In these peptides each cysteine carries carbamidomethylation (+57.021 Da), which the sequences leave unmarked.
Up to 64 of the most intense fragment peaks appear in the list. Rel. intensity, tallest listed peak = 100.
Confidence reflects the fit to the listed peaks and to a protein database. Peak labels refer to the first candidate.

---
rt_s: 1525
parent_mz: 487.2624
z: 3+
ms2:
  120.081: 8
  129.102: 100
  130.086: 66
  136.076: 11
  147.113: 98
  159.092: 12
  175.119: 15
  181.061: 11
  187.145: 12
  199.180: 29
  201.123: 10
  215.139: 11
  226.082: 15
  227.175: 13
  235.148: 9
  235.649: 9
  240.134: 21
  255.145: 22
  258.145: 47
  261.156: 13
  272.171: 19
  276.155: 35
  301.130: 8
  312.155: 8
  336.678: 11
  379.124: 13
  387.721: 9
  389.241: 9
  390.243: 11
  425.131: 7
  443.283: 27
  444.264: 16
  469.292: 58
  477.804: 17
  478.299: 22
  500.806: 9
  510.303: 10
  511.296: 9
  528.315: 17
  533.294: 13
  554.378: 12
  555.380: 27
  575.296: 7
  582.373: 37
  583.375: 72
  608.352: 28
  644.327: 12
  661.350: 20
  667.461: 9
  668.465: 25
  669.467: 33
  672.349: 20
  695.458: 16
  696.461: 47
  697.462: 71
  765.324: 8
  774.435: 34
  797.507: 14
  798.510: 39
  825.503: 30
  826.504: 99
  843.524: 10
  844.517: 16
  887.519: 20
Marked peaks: none
Peptide call: unidentified
Observed mass: 1458.765 Da

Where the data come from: Sample details: organism: Metallosphaera javensis; material: whole cells; treatment: none (host monoculture). The digesting enzyme was trypsin. MS2 spectra: HCD, acquired on Orbitrap Exploris 480.